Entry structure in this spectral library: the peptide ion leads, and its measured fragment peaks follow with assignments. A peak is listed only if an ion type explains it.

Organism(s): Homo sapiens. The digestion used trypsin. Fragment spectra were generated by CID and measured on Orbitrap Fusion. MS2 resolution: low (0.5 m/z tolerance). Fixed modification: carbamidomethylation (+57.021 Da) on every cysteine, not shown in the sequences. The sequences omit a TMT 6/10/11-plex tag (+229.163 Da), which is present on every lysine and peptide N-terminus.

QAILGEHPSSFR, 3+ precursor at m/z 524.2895
297.36 81 y5²⁺
365.80 139 y6²⁺
429.36 56 b2
458.96 115 y8²⁺
490.08 821 b7²⁺
496.03 130 y4
515.69 182 y9²⁺
518.56 185 p-H2O³⁺
542.40 132 b3
543.38 39 b3 13C
593.29 999 y5
594.29 334 y5 13C
655.31 107 b4
656.40 41 b4 13C
712.42 63 b5
730.21 54 y6
841.37 412 b6
Certainty: almost certain, 99%